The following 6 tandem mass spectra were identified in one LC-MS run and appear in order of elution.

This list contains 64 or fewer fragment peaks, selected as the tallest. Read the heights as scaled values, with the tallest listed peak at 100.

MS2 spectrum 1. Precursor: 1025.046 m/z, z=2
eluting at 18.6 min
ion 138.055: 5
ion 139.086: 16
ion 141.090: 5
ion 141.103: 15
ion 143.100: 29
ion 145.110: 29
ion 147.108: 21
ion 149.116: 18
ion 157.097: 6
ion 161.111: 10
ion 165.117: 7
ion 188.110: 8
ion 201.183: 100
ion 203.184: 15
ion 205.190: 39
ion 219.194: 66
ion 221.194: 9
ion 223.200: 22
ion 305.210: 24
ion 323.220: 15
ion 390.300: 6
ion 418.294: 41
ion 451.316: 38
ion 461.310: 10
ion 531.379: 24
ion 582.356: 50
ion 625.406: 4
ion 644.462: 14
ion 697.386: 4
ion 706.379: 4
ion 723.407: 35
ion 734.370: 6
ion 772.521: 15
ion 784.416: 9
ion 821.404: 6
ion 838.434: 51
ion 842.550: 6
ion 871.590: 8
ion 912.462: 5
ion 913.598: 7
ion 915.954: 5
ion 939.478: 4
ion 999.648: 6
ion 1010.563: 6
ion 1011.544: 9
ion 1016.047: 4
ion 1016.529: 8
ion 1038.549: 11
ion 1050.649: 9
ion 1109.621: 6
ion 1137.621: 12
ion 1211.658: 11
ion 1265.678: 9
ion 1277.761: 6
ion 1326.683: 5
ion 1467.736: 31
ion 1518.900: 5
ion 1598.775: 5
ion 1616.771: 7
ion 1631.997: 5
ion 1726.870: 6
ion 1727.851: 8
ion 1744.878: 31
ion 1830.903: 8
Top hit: (+304.21)-RFDDTVVQSDMK(+304.21) (almost certain)
What each peak is:
ion 138.055: 5 [unknown]
ion 139.086: 16 [unknown]
ion 141.090: 5 [unknown]
ion 141.103: 15 [unknown]
ion 143.100: 29 [unknown]
ion 145.110: 29 [unknown]
ion 147.108: 21 [unknown]
ion 149.116: 18 [unknown]
ion 157.097: 6 [unknown]
ion 161.111: 10 [unknown]
ion 165.117: 7 [unknown]
ion 188.110: 8 [unknown]
ion 201.183: 100 [unknown]
ion 203.184: 15 [unknown]
ion 205.190: 39 [unknown]
ion 219.194: 66 [unknown]
ion 221.194: 9 [unknown]
ion 223.200: 22 [unknown]
ion 305.210: 24 [tag ion]
ion 323.220: 15 [unknown]
ion 390.300: 6 [unknown]
ion 418.294: 41 [unknown]
ion 451.316: 38 [y1]
ion 461.310: 10 [b1]
ion 531.379: 24 [unknown]
ion 582.356: 50 [y2]
ion 625.406: 4 [unknown]
ion 644.462: 14 [unknown]
ion 697.386: 4 [y3]
ion 706.379: 4 [b3-NH3]
ion 723.407: 35 [b3]
ion 734.370: 6 [b10²⁺]
ion 772.521: 15 [unknown]
ion 784.416: 9 [y4]
ion 821.404: 6 [b4-NH3]
ion 838.434: 51 [b4]
ion 842.550: 6 [unknown]
ion 871.590: 8 [unknown]
ion 912.462: 5 [unknown]
ion 913.598: 7 [unknown]
ion 915.954: 5 [unknown]
ion 939.478: 4 [b5]
ion 999.648: 6 [unknown]
ion 1010.563: 6 [unknown]
ion 1011.544: 9 [y6]
ion 1016.047: 4 [parent-H2O²⁺]
ion 1016.529: 8 [parent-NH3²⁺]
ion 1038.549: 11 [b6]
ion 1050.649: 9 [unknown]
ion 1109.621: 6 [a7]
ion 1137.621: 12 [b7]
ion 1211.658: 11 [y8]
ion 1265.678: 9 [b8]
ion 1277.761: 6 [unknown]
ion 1326.683: 5 [y9]
ion 1467.736: 31 [b10]
ion 1518.900: 5 [unknown]
ion 1598.775: 5 [b11]
ion 1616.771: 7 [unknown]
ion 1631.997: 5 [unknown]
ion 1726.870: 6 [unknown]
ion 1727.851: 8 [unknown]
ion 1744.878: 31 [unknown]
ion 1830.903: 8 [unknown]

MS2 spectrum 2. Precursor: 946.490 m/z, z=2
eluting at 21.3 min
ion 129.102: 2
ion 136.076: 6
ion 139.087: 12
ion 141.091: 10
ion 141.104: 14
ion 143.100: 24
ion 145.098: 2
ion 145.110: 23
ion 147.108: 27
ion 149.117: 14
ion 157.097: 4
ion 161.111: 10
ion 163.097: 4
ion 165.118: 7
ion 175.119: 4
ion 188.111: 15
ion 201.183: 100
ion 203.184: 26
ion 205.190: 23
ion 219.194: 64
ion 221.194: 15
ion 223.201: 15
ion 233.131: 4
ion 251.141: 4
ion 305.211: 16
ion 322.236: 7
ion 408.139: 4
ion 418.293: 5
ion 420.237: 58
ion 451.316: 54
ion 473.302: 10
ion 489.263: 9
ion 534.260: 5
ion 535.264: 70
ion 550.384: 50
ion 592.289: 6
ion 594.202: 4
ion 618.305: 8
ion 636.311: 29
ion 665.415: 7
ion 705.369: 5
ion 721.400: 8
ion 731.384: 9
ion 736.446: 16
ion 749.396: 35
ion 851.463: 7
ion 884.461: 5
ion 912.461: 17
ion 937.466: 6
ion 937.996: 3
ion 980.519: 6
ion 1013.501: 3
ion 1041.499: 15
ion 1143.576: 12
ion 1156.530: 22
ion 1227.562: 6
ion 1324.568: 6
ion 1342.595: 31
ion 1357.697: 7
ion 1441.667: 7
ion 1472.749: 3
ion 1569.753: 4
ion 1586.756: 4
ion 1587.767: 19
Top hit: (+304.21)-DDTIYEDADVK(+304.21) (almost certain)
What each peak is:
ion 129.102: 2 [unknown]
ion 136.076: 6 [Imm-Y]
ion 139.087: 12 [unknown]
ion 141.091: 10 [unknown]
ion 141.104: 14 [unknown]
ion 143.100: 24 [unknown]
ion 145.098: 2 [unknown]
ion 145.110: 23 [unknown]
ion 147.108: 27 [unknown]
ion 149.117: 14 [unknown]
ion 157.097: 4 [unknown]
ion 161.111: 10 [unknown]
ion 163.097: 4 [unknown]
ion 165.118: 7 [unknown]
ion 175.119: 4 [unknown]
ion 188.111: 15 [unknown]
ion 201.183: 100 [unknown]
ion 203.184: 26 [unknown]
ion 205.190: 23 [unknown]
ion 219.194: 64 [unknown]
ion 221.194: 15 [unknown]
ion 223.201: 15 [unknown]
ion 233.131: 4 [unknown]
ion 251.141: 4 [unknown]
ion 305.211: 16 [tag ion]
ion 322.236: 7 [unknown]
ion 408.139: 4 [int(YED)]
ion 418.293: 5 [unknown]
ion 420.237: 58 [b1]
ion 451.316: 54 [y1]
ion 473.302: 10 [unknown]
ion 489.263: 9 [unknown]
ion 534.260: 5 [unknown]
ion 535.264: 70 [b2]
ion 550.384: 50 [y2]
ion 592.289: 6 [unknown]
ion 594.202: 4 [unknown]
ion 618.305: 8 [b3-H2O]
ion 636.311: 29 [b3]
ion 665.415: 7 [y3]
ion 705.369: 5 [unknown]
ion 721.400: 8 [a4]
ion 731.384: 9 [b4-H2O]
ion 736.446: 16 [y4]
ion 749.396: 35 [b4]
ion 851.463: 7 [y5]
ion 884.461: 5 [a5]
ion 912.461: 17 [b5]
ion 937.466: 6 [unknown]
ion 937.996: 3 [unknown]
ion 980.519: 6 [y6]
ion 1013.501: 3 [a6]
ion 1041.499: 15 [b6]
ion 1143.576: 12 [y7]
ion 1156.530: 22 [b7]
ion 1227.562: 6 [b8]
ion 1324.568: 6 [b9-H2O]
ion 1342.595: 31 [b9]
ion 1357.697: 7 [y9]
ion 1441.667: 7 [b10]
ion 1472.749: 3 [y10]
ion 1569.753: 4 [unknown]
ion 1586.756: 4 [unknown]
ion 1587.767: 19 [unknown]

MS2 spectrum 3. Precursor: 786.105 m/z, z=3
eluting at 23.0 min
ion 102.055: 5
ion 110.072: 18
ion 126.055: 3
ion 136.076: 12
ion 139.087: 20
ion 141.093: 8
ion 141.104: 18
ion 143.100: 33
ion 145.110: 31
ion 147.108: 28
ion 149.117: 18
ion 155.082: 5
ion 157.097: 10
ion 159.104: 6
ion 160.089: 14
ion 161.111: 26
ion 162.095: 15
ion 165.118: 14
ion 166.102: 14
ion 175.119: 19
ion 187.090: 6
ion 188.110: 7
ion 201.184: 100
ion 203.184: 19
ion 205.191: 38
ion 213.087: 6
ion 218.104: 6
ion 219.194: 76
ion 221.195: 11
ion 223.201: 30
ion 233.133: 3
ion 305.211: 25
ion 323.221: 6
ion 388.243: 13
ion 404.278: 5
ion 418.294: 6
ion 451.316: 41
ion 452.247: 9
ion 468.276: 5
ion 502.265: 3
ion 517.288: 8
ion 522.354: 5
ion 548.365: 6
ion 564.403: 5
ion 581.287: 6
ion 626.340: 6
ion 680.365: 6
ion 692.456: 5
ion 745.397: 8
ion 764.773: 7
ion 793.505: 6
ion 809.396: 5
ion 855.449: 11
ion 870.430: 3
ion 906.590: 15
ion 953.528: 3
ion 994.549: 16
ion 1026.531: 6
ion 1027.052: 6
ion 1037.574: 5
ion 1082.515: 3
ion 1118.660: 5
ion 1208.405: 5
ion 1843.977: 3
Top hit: (+304.21)-M(+15.99)EVESSVRPDLTGALK(+304.21) (highly likely)
What each peak is:
ion 102.055: 5 [Imm-E]
ion 110.072: 18 [unknown]
ion 126.055: 3 [unknown]
ion 136.076: 12 [unknown]
ion 139.087: 20 [unknown]
ion 141.093: 8 [unknown]
ion 141.104: 18 [unknown]
ion 143.100: 33 [unknown]
ion 145.110: 31 [unknown]
ion 147.108: 28 [unknown]
ion 149.117: 18 [unknown]
ion 155.082: 5 [unknown]
ion 157.097: 10 [unknown]
ion 159.104: 6 [unknown]
ion 160.089: 14 [unknown]
ion 161.111: 26 [unknown]
ion 162.095: 15 [unknown]
ion 165.118: 14 [unknown]
ion 166.102: 14 [unknown]
ion 175.119: 19 [unknown]
ion 187.090: 6 [unknown]
ion 188.110: 7 [unknown]
ion 201.184: 100 [unknown]
ion 203.184: 19 [unknown]
ion 205.191: 38 [unknown]
ion 213.087: 6 [unknown]
ion 218.104: 6 [unknown]
ion 219.194: 76 [unknown]
ion 221.195: 11 [unknown]
ion 223.201: 30 [unknown]
ion 233.133: 3 [unknown]
ion 305.211: 25 [tag ion]
ion 323.221: 6 [unknown]
ion 388.243: 13 [unknown]
ion 404.278: 5 [unknown]
ion 418.294: 6 [unknown]
ion 451.316: 41 [y1]
ion 452.247: 9 [b1]
ion 468.276: 5 [unknown]
ion 502.265: 3 [unknown]
ion 517.288: 8 [b2-CH4SO]
ion 522.354: 5 [unknown]
ion 548.365: 6 [unknown]
ion 564.403: 5 [y2]
ion 581.287: 6 [b2]
ion 626.340: 6 [unknown]
ion 680.365: 6 [b3]
ion 692.456: 5 [y4]
ion 745.397: 8 [b4-CH4SO]
ion 764.773: 7 [parent-CH4SO³⁺]
ion 793.505: 6 [y5]
ion 809.396: 5 [b4]
ion 855.449: 11 [unknown]
ion 870.430: 3 [unknown]
ion 906.590: 15 [y6]
ion 953.528: 3 [unknown]
ion 994.549: 16 [unknown]
ion 1026.531: 6 [unknown]
ion 1027.052: 6 [unknown]
ion 1037.574: 5 [unknown]
ion 1082.515: 3 [b7]
ion 1118.660: 5 [y8]
ion 1208.405: 5 [unknown]
ion 1843.977: 3 [unknown]

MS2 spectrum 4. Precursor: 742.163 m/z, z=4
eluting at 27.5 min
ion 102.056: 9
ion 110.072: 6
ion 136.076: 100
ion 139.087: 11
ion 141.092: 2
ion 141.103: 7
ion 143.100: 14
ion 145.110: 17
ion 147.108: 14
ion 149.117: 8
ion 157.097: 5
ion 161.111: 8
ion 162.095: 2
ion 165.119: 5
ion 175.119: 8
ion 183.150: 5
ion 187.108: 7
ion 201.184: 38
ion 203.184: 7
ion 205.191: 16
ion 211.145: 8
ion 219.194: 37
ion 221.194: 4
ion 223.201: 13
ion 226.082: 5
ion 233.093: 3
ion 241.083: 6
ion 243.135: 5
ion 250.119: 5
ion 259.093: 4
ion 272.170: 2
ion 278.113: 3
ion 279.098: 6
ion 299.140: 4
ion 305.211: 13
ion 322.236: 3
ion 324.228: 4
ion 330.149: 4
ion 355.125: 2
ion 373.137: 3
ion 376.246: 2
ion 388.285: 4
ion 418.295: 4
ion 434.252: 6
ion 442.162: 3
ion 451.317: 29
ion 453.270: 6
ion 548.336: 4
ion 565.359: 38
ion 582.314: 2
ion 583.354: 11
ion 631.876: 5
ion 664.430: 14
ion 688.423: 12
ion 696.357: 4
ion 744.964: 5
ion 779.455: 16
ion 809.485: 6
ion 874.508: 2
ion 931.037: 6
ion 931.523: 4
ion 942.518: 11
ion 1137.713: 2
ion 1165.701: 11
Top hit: (+304.21)-EK(+304.21)EGLPLIEENYYDVNK(+304.21) (almost certain)
What each peak is:
ion 102.056: 9 [Imm-E]
ion 110.072: 6 [unknown]
ion 136.076: 100 [Imm-Y]
ion 139.087: 11 [unknown]
ion 141.092: 2 [unknown]
ion 141.103: 7 [unknown]
ion 143.100: 14 [unknown]
ion 145.110: 17 [unknown]
ion 147.108: 14 [unknown]
ion 149.117: 8 [unknown]
ion 157.097: 5 [unknown]
ion 161.111: 8 [unknown]
ion 162.095: 2 [unknown]
ion 165.119: 5 [unknown]
ion 175.119: 8 [unknown]
ion 183.150: 5 [int(LP-CO)]
ion 187.108: 7 [unknown]
ion 201.184: 38 [unknown]
ion 203.184: 7 [unknown]
ion 205.191: 16 [unknown]
ion 211.145: 8 [int(LP)]
ion 219.194: 37 [unknown]
ion 221.194: 4 [unknown]
ion 223.201: 13 [unknown]
ion 226.082: 5 [unknown]
ion 233.093: 3 [unknown]
ion 241.083: 6 [int(EE-H2O)]
ion 243.135: 5 [int(IE)]
ion 250.119: 5 [int(NY-CO)]
ion 259.093: 4 [int(EE)]
ion 272.170: 2 [unknown]
ion 278.113: 3 [int(NY)]
ion 279.098: 6 [int(YD)]
ion 299.140: 4 [unknown]
ion 305.211: 13 [tag ion]
ion 322.236: 3 [unknown]
ion 324.228: 4 [int(LPL)]
ion 330.149: 4 [unknown]
ion 355.125: 2 [int(EEN-H2O)]
ion 373.137: 3 [int(EEN)]
ion 376.246: 2 [unknown]
ion 388.285: 4 [unknown]
ion 418.295: 4 [unknown]
ion 434.252: 6 [b1]
ion 442.162: 3 [int(YYD)]
ion 451.317: 29 [y1]
ion 453.270: 6 [int(PLIE)]
ion 548.336: 4 [y2-NH3]
ion 565.359: 38 [y2]
ion 582.314: 2 [int(PLIEE)]
ion 583.354: 11 [b5²⁺]
ion 631.876: 5 [b6²⁺]
ion 664.430: 14 [y3]
ion 688.423: 12 [b7²⁺]
ion 696.357: 4 [int(PLIEEN)]
ion 744.964: 5 [b8²⁺]
ion 779.455: 16 [y4]
ion 809.485: 6 [b9²⁺]
ion 874.508: 2 [unknown]
ion 931.037: 6 [unknown]
ion 931.523: 4 [unknown]
ion 942.518: 11 [y5]
ion 1137.713: 2 [a5]
ion 1165.701: 11 [b5]

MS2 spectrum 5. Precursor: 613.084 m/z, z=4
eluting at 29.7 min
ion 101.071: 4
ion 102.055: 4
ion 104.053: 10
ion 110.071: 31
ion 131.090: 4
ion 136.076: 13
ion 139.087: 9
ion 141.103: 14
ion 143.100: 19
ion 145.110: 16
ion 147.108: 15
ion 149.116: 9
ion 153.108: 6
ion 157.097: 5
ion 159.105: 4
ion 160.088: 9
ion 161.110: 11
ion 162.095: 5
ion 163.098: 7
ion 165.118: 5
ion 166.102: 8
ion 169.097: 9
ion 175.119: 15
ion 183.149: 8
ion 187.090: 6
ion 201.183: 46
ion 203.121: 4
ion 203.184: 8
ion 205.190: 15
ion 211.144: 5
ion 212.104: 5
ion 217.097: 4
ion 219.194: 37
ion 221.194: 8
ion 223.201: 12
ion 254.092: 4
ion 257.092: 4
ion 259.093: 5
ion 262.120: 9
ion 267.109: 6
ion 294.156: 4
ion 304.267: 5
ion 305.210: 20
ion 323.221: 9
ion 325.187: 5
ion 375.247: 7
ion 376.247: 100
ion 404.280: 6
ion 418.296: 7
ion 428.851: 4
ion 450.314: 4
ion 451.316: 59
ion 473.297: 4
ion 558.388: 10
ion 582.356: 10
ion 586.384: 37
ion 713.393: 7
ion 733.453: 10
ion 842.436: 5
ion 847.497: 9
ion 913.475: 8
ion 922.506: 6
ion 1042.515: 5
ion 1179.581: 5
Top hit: (+304.21)-APIFNPAVGVHEAEMMK(+304.21) (almost certain)
What each peak is:
ion 101.071: 4 [unknown]
ion 102.055: 4 [Imm-E]
ion 104.053: 10 [Imm-M]
ion 110.071: 31 [Imm-H]
ion 131.090: 4 [unknown]
ion 136.076: 13 [unknown]
ion 139.087: 9 [unknown]
ion 141.103: 14 [int(PA-CO)]
ion 143.100: 19 [unknown]
ion 145.110: 16 [unknown]
ion 147.108: 15 [unknown]
ion 149.116: 9 [unknown]
ion 153.108: 6 [unknown]
ion 157.097: 5 [int(VG)]
ion 159.105: 4 [unknown]
ion 160.088: 9 [unknown]
ion 161.110: 11 [unknown]
ion 162.095: 5 [unknown]
ion 163.098: 7 [unknown]
ion 165.118: 5 [unknown]
ion 166.102: 8 [unknown]
ion 169.097: 9 [int(PA)]
ion 175.119: 15 [unknown]
ion 183.149: 8 [int(PI-CO)]
ion 187.090: 6 [unknown]
ion 201.183: 46 [unknown]
ion 203.121: 4 [unknown]
ion 203.184: 8 [unknown]
ion 205.190: 15 [unknown]
ion 211.144: 5 [int(PI)]
ion 212.104: 5 [int(NP)]
ion 217.097: 4 [unknown]
ion 219.194: 37 [unknown]
ion 221.194: 8 [unknown]
ion 223.201: 12 [unknown]
ion 254.092: 4 [unknown]
ion 257.092: 4 [unknown]
ion 259.093: 5 [unknown]
ion 262.120: 9 [int(FN)]
ion 267.109: 6 [int(HE)]
ion 294.156: 4 [int(GVH)]
ion 304.267: 5 [unknown]
ion 305.210: 20 [tag ion]
ion 323.221: 9 [unknown]
ion 325.187: 5 [int(PAVG)]
ion 375.247: 7 [unknown]
ion 376.247: 100 [b1]
ion 404.280: 6 [unknown]
ion 418.296: 7 [unknown]
ion 428.851: 4 [unknown]
ion 450.314: 4 [unknown]
ion 451.316: 59 [y1]
ion 473.297: 4 [b2]
ion 558.388: 10 [a3]
ion 582.356: 10 [y2]
ion 586.384: 37 [b3]
ion 713.393: 7 [y3]
ion 733.453: 10 [b4]
ion 842.436: 5 [y4]
ion 847.497: 9 [b5]
ion 913.475: 8 [y5]
ion 922.506: 6 [unknown]
ion 1042.515: 5 [y6]
ion 1179.581: 5 [y7]

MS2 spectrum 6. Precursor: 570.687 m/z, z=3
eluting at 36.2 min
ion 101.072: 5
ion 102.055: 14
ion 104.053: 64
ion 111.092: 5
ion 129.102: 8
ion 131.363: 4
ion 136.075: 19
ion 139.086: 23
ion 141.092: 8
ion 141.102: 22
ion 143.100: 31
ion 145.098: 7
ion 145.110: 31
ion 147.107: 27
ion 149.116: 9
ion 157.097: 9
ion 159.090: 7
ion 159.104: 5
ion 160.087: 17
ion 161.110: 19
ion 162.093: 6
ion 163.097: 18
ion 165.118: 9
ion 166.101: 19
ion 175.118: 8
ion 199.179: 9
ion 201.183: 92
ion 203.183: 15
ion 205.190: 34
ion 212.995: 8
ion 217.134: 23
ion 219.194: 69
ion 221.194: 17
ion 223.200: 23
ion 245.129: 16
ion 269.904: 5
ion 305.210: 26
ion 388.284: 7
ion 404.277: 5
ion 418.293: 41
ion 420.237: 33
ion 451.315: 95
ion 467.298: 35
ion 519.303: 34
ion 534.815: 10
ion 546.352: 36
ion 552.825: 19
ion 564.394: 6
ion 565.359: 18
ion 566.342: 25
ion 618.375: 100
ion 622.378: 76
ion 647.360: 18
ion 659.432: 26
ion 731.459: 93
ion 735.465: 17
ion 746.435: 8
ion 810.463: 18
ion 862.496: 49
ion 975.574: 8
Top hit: (+304.21)-DVVIMLLGNK(+304.21) (almost certain)
What each peak is:
ion 101.072: 5 [unknown]
ion 102.055: 14 [unknown]
ion 104.053: 64 [Imm-M]
ion 111.092: 5 [unknown]
ion 129.102: 8 [unknown]
ion 131.363: 4 [unknown]
ion 136.075: 19 [unknown]
ion 139.086: 23 [unknown]
ion 141.092: 8 [unknown]
ion 141.102: 22 [unknown]
ion 143.100: 31 [unknown]
ion 145.098: 7 [unknown]
ion 145.110: 31 [unknown]
ion 147.107: 27 [unknown]
ion 149.116: 9 [unknown]
ion 157.097: 9 [unknown]
ion 159.090: 7 [unknown]
ion 159.104: 5 [unknown]
ion 160.087: 17 [unknown]
ion 161.110: 19 [unknown]
ion 162.093: 6 [unknown]
ion 163.097: 18 [unknown]
ion 165.118: 9 [unknown]
ion 166.101: 19 [unknown]
ion 175.118: 8 [unknown]
ion 199.179: 9 [unknown]
ion 201.183: 92 [unknown]
ion 203.183: 15 [unknown]
ion 205.190: 34 [unknown]
ion 212.995: 8 [unknown]
ion 217.134: 23 [unknown]
ion 219.194: 69 [unknown]
ion 221.194: 17 [unknown]
ion 223.200: 23 [unknown]
ion 245.129: 16 [unknown]
ion 269.904: 5 [unknown]
ion 305.210: 26 [tag ion]
ion 388.284: 7 [unknown]
ion 404.277: 5 [unknown]
ion 418.293: 41 [unknown]
ion 420.237: 33 [b1]
ion 451.315: 95 [y1]
ion 467.298: 35 [unknown]
ion 519.303: 34 [b2]
ion 534.815: 10 [unknown]
ion 546.352: 36 [unknown]
ion 552.825: 19 [unknown]
ion 564.394: 6 [unknown]
ion 565.359: 18 [y2]
ion 566.342: 25 [unknown]
ion 618.375: 100 [b3]
ion 622.378: 76 [y3]
ion 647.360: 18 [unknown]
ion 659.432: 26 [unknown]
ion 731.459: 93 [b4]
ion 735.465: 17 [y4]
ion 746.435: 8 [unknown]
ion 810.463: 18 [unknown]
ion 862.496: 49 [b5]
ion 975.574: 8 [b6]

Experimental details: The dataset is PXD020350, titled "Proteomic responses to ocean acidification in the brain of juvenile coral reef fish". The sample derives from Acanthochromis polyacanthus. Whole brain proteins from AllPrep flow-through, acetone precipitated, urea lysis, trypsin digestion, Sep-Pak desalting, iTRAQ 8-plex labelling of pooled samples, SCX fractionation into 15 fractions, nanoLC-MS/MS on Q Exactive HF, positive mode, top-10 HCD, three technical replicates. Sample details: material: whole brain; time: juvenile, 5 weeks old; extract: protein, tryptic peptides, SCX fractionated; mixed channels: control and elevated CO2 (short-term, long-term, inter-generational) for sensitive and tolerant parental phenotypes. Protein cleavage by trypsin. Mass spectrometer used: Q Exactive HF.